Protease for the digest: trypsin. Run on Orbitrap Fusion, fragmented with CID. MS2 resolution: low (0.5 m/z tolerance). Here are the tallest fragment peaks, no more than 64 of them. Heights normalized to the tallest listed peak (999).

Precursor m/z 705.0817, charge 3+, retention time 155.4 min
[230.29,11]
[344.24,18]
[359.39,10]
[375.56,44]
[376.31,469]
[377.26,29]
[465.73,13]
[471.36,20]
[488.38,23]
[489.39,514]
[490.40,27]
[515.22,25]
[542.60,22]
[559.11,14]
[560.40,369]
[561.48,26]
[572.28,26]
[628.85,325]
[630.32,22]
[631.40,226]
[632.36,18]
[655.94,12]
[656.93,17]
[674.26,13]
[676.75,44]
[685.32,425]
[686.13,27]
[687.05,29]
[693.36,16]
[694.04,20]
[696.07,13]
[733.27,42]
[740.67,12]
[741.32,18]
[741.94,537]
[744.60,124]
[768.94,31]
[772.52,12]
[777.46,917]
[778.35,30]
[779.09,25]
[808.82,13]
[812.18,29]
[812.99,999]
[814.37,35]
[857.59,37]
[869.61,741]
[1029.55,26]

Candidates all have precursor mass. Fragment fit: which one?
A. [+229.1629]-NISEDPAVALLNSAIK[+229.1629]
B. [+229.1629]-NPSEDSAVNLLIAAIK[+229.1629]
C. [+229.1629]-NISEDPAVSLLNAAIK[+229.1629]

Candidate B. Matched b and y ions stand at 4 for A, 11 for B and 5 for C.

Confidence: confident
Fragment assignments: 344.24 = b1, 376.31 = y1, 377.26 = y1 isotope, 471.36 = y2-H2O, 489.39 = y2, 490.40 = y2 isotope, 515.22 = b8++, 560.40 = y3, 561.48 = y3 isotope, 572.28 = b9++, 628.85 = b10++, 631.40 = y4, 632.36 = y4 isotope, 685.32 = b11++, 741.94 = b12++, 744.60 = y5, 777.46 = b13++, 812.99 = b14++, 857.59 = y6, 869.61 = b15++, 1029.55 = b8